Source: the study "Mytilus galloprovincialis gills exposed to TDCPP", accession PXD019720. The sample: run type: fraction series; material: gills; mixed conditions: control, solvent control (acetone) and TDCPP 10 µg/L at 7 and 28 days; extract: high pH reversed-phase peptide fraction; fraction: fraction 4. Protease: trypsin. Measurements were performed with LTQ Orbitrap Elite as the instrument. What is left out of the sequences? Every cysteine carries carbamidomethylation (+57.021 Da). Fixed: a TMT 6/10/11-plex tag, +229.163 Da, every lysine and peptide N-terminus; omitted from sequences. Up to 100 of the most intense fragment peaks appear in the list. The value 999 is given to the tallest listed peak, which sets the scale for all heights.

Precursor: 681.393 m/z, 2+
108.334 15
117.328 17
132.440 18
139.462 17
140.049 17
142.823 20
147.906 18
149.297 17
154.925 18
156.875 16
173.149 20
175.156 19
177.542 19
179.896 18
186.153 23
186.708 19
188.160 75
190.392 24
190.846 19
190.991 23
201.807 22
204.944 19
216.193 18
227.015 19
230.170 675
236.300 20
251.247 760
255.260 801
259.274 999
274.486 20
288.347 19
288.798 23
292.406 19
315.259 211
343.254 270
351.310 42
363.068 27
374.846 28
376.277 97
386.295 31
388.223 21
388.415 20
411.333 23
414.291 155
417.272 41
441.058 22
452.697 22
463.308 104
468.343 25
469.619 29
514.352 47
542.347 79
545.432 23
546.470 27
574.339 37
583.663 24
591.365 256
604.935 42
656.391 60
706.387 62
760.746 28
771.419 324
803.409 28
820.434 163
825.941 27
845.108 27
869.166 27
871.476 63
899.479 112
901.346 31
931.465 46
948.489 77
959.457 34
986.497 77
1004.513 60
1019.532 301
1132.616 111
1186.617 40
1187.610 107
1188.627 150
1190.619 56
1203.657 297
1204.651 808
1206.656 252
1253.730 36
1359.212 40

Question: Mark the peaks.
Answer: 230.17 tag ion, 315.26 a1, 343.25 b1, 376.28 y1, 386.30 a2, 414.29 b2, 463.31 y2, 514.35 a3, 542.35 b3, 574.34 y3-NH3, 591.37 y3, 656.39 b4, 706.39 y4, 771.42 b5, 803.41 y5-NH3, 820.43 y5, 871.48 a6, 899.48 b6, 931.47 y6-NH3, 948.49 y6, 986.50 b7, 1019.53 y7

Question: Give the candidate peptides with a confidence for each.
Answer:
  LAQNDQSK (confidence 99%)

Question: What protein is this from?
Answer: Dynein regulatory complex subunit 4 (MGAL_10B047056, A0A8B6FMQ5), residues 417 to 424; it is shared, with other genes numbering 1.

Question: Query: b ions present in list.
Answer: b1, b2, b3, b4, b5, b6 and b7.

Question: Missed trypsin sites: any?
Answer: Zero.

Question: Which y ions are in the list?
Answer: y1, y2, y3, y4, y5, y6 and y7.